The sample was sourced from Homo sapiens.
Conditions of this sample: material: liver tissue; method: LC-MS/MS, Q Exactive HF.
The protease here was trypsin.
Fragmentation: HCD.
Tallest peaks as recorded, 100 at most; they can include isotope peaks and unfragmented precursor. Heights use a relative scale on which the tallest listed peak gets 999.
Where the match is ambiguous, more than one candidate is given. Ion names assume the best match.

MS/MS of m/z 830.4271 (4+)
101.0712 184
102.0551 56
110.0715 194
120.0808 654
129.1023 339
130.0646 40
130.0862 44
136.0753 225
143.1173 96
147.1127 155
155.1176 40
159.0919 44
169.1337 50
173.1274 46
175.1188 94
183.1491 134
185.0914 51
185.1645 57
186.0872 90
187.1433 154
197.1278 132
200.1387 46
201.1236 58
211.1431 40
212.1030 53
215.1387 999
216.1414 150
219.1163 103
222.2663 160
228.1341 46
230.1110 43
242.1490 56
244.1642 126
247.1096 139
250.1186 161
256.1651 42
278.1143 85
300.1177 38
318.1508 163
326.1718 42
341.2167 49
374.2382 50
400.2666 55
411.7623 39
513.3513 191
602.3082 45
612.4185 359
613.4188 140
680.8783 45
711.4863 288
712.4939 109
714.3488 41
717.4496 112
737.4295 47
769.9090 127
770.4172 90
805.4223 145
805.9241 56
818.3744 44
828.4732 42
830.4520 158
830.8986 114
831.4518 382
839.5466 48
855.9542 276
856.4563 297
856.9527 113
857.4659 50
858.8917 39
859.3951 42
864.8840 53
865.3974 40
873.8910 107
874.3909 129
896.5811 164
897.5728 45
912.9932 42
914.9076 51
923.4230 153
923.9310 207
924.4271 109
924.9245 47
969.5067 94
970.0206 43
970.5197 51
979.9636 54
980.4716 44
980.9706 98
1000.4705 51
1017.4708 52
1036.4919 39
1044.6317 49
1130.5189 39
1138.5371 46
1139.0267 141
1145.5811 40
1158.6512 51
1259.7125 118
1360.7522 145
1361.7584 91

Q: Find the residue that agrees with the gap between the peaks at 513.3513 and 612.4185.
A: The residue mass of valine (V) is 99.0684, which matches the gap of 99.0672.

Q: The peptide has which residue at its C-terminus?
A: It is lysine (K).

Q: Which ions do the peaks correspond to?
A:
y(1) +K	147.1127
y(2) +P	244.1642
y(3) +R	400.2666
y(4) +L	513.3513
y(5) +V	612.4185
y(6) +V	711.4863
y(7) +Q	839.5466
y(8) +G	896.5811
y(10) +DF	1158.6512
y(11) +T	1259.7125
y(12) +T	1360.7522
y(12)++	680.8783
y(13)++ +I	737.4295
b(2) +LT	215.1387
b(15)++	873.8910
b(16)++ +V	923.4230
b(17)++ +I	979.9636
b(20)++ +TTD	1138.5371
y(1)-H2O	129.1023
y(1)-NH3	130.0862
y(7)-NH3++	411.7623
b(2)-H2O	197.1278
b(3)-H2O	326.1718
b(15)-H2O++	864.8840
b(16)-NH3++	914.9076
a(2)	187.1433
internal GQ	186.0872
internal QV-CO	200.1387
internal QV	228.1341
Q immonium	101.0712
E immonium	102.0551
H immonium	110.0715
F immonium	120.0808
b(2) isotope	216.1414
y(5) isotope	613.4188
y(6) isotope	712.4939
b(15)++ isotope	874.3909
b(16)++ isotope	923.9310
b(16)++ 2nd isotope	924.4271
b(16)++ 3rd isotope	924.9245
b(17)++ isotope	980.4716
b(17)++ 2nd isotope	980.9706
y(12) isotope	1361.7584

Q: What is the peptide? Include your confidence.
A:
- LTESSVHDFKTEDQEVITTDFGQVVLRPK [high]

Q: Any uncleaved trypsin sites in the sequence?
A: 1 found, after K10.

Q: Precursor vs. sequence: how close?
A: Calculated m/z 830.4268 implies an error of +0.4 ppm.

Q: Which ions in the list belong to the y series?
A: y1, y2, y3, y4, y5, y6, y7, y8, y10, y11, y12 and y13.